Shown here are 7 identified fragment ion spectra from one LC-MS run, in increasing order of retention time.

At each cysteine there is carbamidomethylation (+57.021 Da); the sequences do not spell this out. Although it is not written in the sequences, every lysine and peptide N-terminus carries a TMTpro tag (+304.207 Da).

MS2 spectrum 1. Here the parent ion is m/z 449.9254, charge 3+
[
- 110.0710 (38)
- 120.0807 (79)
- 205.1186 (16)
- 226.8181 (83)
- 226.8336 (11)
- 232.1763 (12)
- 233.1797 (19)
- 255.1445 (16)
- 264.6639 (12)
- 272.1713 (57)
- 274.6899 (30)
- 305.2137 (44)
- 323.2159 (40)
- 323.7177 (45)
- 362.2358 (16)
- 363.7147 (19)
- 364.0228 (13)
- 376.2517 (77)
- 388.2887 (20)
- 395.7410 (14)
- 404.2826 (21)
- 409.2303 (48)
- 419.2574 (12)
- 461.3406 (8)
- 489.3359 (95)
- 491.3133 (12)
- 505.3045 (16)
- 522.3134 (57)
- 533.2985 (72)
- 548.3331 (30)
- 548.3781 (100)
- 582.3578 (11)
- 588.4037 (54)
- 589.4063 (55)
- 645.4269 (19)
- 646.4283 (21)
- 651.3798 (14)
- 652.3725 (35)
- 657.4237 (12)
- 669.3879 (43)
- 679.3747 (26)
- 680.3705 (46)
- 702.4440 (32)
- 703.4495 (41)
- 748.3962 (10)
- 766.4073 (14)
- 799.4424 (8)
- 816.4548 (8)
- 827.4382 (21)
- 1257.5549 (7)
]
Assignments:
305.2137: cleaved tag
404.2826: b1
491.3133: b2
548.3331: b3
582.3578: y2
651.3798: y3-H2O
669.3879: y3
679.3747: b4
748.3962: b5-H2O
766.4073: b5
Best candidate: VSGMSMK
Confidence: probable, 90%
Not ruled out: nothing close
Matched intensity: 14%

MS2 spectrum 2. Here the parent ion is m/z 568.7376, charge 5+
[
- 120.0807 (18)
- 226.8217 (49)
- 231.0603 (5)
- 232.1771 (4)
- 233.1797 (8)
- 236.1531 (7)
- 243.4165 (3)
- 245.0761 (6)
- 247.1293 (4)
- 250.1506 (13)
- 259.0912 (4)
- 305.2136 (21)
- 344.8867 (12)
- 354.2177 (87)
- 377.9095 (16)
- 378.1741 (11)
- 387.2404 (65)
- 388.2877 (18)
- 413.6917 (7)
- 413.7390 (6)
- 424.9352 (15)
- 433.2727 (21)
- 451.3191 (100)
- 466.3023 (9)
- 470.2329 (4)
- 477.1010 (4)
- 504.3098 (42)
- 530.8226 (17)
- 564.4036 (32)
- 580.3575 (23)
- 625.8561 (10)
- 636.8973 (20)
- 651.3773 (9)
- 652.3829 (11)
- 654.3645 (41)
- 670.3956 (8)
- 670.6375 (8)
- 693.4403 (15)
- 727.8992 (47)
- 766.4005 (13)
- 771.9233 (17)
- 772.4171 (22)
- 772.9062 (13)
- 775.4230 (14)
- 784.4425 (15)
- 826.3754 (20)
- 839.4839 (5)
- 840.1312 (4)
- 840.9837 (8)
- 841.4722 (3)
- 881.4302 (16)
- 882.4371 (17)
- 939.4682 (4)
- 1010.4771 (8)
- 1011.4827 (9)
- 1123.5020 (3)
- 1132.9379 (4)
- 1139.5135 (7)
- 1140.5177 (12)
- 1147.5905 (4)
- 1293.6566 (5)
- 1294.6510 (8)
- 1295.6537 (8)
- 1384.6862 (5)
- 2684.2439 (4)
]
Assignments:
120.0807: imm F
250.1506: b2^2
305.2136: cleaved tag
354.2177: b4^3
387.2404: b5^3
424.9352: b6^3
466.3023: b3^2
530.8226: b4^2
580.3575: b5^2
625.8561: y8^2
636.8973: b6^2
654.3645: y9^2
693.4403: b7^2
727.8992: y10^2
784.4425: y11^2
840.9837: y12^2
Best candidate: GHKEVLIFGGQEVETKR
Confidence: confident, 99%
Not ruled out: nothing close
Matched intensity: 41%
Likely interfering peptide: QAFDDEELK [z=3] - y1 451.3191, b2 504.3098, y2 564.4036, b3 651.3773, b4 766.4005, b5 881.4302, b6 1010.4771, b7 1139.5135

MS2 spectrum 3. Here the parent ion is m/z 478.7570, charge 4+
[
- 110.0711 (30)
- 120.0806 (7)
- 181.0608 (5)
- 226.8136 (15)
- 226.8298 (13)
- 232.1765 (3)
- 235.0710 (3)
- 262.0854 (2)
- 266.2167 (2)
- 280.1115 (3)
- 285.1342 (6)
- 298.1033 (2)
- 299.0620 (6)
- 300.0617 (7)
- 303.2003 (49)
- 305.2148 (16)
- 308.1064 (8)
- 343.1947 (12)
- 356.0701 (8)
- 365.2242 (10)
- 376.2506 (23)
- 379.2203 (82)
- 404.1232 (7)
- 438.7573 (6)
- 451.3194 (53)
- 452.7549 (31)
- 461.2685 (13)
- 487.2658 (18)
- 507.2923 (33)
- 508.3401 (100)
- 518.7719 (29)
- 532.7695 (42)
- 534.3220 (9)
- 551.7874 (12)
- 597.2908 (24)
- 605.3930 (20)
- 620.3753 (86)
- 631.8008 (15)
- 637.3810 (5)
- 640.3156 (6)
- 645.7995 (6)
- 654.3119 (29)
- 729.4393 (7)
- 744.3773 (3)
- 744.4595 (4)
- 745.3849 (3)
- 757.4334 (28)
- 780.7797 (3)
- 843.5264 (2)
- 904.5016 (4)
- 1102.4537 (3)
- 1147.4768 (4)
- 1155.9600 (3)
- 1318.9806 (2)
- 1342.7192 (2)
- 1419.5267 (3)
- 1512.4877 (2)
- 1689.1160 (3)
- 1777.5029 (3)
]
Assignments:
110.0711: imm H
120.0806: imm F
280.1115: int. FC-CO
285.1342: int. HF
303.2003: y3^2
305.2148: cleaved tag
308.1064: int. FC
376.2506: b1
379.2203: b4^2
404.1232: int. CEN
451.3194: y1
452.7549: b5^2
507.2923: b2
508.3401: y2
532.7695: b6^2
597.2908: b7^2
605.3930: y3
620.3753: b3
645.7995: b8-NH3^2
654.3119: b8^2
729.4393: a4
757.4334: b4
904.5016: b5
Best candidate: AMLHFCENPGK
Confidence: confident, 99%
Not ruled out: nothing close
Matched intensity: 74%

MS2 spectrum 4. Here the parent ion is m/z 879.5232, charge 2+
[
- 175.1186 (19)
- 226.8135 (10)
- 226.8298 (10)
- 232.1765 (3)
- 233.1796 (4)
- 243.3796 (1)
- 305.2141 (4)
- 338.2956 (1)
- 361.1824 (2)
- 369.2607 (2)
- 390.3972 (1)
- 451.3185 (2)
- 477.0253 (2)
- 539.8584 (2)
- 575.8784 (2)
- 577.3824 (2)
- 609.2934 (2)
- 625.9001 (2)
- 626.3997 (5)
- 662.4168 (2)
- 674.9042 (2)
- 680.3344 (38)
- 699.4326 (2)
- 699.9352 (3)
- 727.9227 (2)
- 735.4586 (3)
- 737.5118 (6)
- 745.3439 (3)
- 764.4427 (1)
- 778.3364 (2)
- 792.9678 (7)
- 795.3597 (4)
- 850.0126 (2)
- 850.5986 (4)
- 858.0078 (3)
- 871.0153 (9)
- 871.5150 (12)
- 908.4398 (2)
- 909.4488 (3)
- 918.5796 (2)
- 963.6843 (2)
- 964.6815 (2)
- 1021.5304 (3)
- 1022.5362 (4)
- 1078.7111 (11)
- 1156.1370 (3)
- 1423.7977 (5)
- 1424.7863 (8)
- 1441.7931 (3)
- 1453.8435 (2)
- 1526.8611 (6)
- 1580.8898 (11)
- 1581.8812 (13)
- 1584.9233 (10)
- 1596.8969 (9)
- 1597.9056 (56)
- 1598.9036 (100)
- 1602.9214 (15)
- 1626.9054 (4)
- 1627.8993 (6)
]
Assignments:
175.1186: y1
305.2141: cleaved tag
361.1824: y3
609.2934: y5
625.9001: b6^2
680.3344: y6
699.4326: b7^2
699.9352: b7^2 M+1
737.5118: b1
778.3364: y7-NH3
795.3597: y7
850.5986: b2
871.0153: parent-NH3^2
871.5150: parent-NH3^2 M+1
908.4398: y8
963.6843: b3
1021.5304: y9
1078.7111: b4
Best candidate: KLIDATFADR
Confidence: confident, 99%
Not ruled out: nothing close
Matched intensity: 27%

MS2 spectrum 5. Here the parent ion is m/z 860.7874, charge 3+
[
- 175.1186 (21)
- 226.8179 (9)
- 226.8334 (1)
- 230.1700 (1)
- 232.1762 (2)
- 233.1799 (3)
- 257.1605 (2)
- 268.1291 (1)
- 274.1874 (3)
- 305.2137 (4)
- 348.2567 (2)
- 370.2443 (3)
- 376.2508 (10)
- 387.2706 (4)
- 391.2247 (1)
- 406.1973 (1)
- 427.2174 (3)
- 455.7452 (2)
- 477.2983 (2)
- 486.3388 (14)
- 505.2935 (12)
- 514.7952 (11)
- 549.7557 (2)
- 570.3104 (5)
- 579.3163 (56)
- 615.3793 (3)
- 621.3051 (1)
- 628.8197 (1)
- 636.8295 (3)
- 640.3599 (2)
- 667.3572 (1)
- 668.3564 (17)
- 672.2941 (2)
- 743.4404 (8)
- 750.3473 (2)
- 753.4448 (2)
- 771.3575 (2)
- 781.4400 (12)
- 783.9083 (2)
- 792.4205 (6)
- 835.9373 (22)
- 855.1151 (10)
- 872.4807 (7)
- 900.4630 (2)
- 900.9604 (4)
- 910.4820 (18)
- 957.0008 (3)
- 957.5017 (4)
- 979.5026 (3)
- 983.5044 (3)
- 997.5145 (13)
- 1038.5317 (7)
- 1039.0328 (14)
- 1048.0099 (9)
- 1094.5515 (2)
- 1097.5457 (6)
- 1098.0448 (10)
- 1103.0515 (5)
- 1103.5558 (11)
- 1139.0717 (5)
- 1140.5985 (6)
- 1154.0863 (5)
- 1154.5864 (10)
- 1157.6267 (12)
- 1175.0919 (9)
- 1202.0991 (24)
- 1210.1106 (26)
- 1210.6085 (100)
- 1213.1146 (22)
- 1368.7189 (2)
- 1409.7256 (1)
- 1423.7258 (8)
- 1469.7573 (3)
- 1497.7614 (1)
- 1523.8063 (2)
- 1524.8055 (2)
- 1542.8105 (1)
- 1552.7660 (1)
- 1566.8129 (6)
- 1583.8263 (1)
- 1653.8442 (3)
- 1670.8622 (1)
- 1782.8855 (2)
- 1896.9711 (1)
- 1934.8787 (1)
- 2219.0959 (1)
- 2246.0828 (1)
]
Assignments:
175.1186: y1
257.1605: y2-NH3
274.1874: y2
305.2137: cleaved tag
348.2567: a1
370.2443: y3-NH3
376.2508: b1
387.2706: y3
406.1973: int. EYL
427.2174: int. LESP
477.2983: a2
486.3388: y4
505.2935: b2
514.7952: y8^2
570.3104: y9-H2O^2
579.3163: y9^2
615.3793: y5
636.8295: y10^2
640.3599: a3
668.3564: b3
743.4404: y6
753.4448: a4
781.4400: b4
783.9083: y13-NH3^2
792.4205: y13^2
835.9373: y14^2
855.1151: parent-NH3^3
872.4807: y7
900.4630: y15^2
900.9604: y15^2 M+1
910.4820: b5
957.0008: y16^2
957.5017: y16^2 M+1
979.5026: b6-H2O
997.5145: b6
1038.5317: y17^2
1039.0328: y17^2 M+1
1048.0099: b15^2
1097.5457: b16^2
1098.0448: b16^2 M+1
1103.0515: y18^2
1103.5558: y18^2 M+1
1140.5985: y9-NH3
1154.0863: b17^2
1154.5864: b17^2 M+1
1157.6267: y9
1368.7189: y11-NH3
1423.7258: b10
1469.7573: y12-NH3
1552.7660: b11
1566.8129: y13-NH3
1583.8263: y13
1653.8442: y14-NH3
1670.8622: y14
1782.8855: y15-NH3
Best candidate: AEYLESPTIDEREQEVLVR
Confidence: confident, 99%
Not ruled out: nothing close
Matched intensity: 64%

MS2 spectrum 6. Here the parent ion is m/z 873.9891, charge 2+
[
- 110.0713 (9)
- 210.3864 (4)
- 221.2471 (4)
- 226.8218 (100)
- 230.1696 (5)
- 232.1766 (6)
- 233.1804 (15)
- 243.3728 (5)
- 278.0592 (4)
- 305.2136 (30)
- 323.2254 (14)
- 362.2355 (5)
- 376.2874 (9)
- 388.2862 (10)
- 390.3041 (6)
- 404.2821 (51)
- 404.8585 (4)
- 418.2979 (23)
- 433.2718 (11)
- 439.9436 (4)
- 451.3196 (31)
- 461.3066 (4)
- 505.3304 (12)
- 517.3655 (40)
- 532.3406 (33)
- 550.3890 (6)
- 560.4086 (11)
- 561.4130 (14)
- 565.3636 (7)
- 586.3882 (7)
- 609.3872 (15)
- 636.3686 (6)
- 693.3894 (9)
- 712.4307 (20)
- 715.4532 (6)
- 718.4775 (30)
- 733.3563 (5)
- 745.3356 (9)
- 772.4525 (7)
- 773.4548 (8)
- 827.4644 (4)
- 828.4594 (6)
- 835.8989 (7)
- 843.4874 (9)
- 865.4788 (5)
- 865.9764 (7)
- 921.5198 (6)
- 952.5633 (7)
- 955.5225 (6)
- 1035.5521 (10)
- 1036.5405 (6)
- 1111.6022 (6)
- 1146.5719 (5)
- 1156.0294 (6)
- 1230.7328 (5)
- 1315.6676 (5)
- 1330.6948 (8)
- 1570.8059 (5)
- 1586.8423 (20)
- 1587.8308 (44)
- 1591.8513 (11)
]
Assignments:
305.2136: cleaved tag
390.3041: a1
418.2979: b1
451.3196: y1
505.3304: b2
565.3636: y2
636.3686: b3
693.3894: b4
712.4307: y3
827.4644: y4
865.4788: parent-NH3^2
865.9764: parent-NH3^2 M+1
955.5225: y5
1035.5521: b7
1111.6022: y7
Best candidate: LSMGVQDFNK
Confidence: confident, 99%
Not ruled out: nothing close
Matched intensity: 23%

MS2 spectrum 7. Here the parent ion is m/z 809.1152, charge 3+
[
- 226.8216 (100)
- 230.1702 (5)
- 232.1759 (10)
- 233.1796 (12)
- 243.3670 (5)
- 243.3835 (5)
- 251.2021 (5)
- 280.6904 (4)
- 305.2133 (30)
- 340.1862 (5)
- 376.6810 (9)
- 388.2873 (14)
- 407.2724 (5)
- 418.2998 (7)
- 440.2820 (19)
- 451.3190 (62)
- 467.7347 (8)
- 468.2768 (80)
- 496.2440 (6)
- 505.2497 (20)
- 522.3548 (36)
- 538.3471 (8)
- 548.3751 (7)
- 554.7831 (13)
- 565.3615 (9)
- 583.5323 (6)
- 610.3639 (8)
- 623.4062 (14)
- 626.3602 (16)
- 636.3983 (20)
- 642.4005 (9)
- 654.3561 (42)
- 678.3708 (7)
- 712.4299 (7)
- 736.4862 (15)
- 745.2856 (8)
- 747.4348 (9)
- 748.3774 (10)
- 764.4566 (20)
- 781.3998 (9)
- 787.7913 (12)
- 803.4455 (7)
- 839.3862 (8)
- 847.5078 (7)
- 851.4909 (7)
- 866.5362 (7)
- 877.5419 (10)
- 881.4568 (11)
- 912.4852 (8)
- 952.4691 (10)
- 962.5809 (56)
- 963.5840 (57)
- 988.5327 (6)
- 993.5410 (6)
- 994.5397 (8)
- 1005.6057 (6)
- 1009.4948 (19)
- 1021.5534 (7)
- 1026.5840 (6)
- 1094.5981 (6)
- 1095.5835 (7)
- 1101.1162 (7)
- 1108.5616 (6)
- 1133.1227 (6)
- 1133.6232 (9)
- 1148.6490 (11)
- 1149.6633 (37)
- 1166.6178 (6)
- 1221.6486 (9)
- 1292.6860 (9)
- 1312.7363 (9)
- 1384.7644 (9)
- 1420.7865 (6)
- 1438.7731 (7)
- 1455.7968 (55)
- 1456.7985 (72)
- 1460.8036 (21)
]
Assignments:
305.2133: cleaved tag
451.3190: y1
522.3548: y2
636.3983: y3
747.4348: y4-NH3
764.4566: y4
803.4455: parent-NH3^3
839.3862: b5
877.5419: y5
952.4691: b6
1005.6057: y6
1009.4948: b7
1108.5616: b8
1221.6486: b9
1292.6860: b10
Best candidate: EM[+15.9949]NGSLGVLAQQLQNAK
Confidence: confident, 99%
Not ruled out: nothing close
Matched intensity: 21%
Likely interfering peptide: YWPELTAK [z=2] - y3 623.4062, b2 654.3561, y4 736.4862, y6 962.5809, b5 993.5410

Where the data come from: enzyme=trypsin. The instrument used was Orbitrap Fusion Lumos.